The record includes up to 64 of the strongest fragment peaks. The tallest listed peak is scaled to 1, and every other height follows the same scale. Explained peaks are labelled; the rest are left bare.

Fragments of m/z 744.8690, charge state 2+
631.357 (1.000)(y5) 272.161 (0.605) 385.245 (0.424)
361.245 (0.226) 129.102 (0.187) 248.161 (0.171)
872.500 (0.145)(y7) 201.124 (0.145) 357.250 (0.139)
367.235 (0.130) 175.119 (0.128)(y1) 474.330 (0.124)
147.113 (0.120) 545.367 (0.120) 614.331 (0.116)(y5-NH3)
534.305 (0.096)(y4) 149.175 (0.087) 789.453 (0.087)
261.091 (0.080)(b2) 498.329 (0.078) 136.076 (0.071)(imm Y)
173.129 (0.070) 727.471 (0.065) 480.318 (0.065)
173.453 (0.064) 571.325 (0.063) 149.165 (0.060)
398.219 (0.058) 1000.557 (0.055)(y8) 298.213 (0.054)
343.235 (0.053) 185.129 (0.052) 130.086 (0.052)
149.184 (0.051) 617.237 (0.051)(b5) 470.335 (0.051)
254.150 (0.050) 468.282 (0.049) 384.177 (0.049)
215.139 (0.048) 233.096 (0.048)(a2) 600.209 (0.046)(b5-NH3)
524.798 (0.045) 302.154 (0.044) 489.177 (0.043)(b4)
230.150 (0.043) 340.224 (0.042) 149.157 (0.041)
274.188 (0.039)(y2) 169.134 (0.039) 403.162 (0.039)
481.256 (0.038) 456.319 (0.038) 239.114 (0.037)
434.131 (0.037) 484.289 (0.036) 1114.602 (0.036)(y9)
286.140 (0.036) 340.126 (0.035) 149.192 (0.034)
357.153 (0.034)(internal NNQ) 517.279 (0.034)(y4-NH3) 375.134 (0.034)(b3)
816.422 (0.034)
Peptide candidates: {"MENNQQIPPYVR": "secure"}
PTMs: none | Error: +2.9 ppm | Intensity explained: 33% | Protein's organism: Fusobacterium nucleatum

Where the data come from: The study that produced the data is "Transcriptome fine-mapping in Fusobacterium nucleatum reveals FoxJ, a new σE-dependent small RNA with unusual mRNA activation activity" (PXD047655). Sample: Fusobacterium nucleatum subsp. nucleatum ATCC 23726. Recorded for this sample: strain: ATCC 23726; material: cells; genome: NZ_CP028109.1. For digestion, trypsin was used. Spectra from Orbitrap Fusion, fragmentation method HCD.